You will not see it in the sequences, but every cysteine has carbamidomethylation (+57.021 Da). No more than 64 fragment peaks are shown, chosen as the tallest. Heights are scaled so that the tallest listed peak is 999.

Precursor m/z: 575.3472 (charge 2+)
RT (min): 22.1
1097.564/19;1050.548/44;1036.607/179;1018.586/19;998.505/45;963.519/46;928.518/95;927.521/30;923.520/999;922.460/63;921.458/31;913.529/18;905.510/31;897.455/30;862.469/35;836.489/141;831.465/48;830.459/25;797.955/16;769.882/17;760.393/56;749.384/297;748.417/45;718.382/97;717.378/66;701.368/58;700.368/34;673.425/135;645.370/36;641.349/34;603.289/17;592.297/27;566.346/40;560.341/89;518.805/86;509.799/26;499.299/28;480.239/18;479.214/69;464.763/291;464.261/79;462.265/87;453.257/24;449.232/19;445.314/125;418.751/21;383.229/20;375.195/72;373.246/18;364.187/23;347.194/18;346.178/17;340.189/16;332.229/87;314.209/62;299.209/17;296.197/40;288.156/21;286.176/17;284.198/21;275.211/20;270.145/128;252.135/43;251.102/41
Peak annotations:
| m/z | ion |
|---|---|
| 275.21 | y2 |
| 332.23 | y3 |
| 445.31 | y4 |
| 560.34 | y5 |
| 673.43 | y6 |
| 836.49 | y7 |
| 418.75 | y7++ |
| 923.52 | y8 |
| 462.27 | y8++ |
| 1036.61 | y9 |
| 518.81 | y9++ |
| 314.21 | b3 |
| 905.51 | y8-H2O |
| 453.26 | y8-H2O++ |
| 1018.59 | y9-H2O |
| 509.80 | y9-H2O++ |
| 296.20 | b3-H2O |
| 566.35 | p-H2O++ |
| 251.10 | int. SY |
| 299.21 | int. IGK |
| 346.18 | int. LSY-H2O |
| 364.19 | int. LSY |
| 479.21 | int. SYID |
Rank 1: ILSYIDIGKK [near certain]
PTMs: none | Chemical formula: C54H92N12O15 | Matched intensity: 53% | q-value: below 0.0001 | Protein: Aldehyde dehydrogenase family protein (MXAN_5040, Q1D2C8) | Protein positions: 352-361 | Organism: Myxococcus xanthus | Residues whose order the peaks leave open: none
Further peaks fit a co-eluting peptide: GYPIEQLAEK/2 at m/z 574.30, with y3 347.19, y6 717.38, y7 830.46, y8 927.52

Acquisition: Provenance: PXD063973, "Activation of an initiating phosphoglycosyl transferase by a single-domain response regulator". The sample material stems from Myxococcus xanthus DK 1622. Recorded for this sample: strain: DK1622 background; material: cells. Digestion: trypsin. Fragment spectra were generated by HCD and measured on Orbitrap Exploris 480.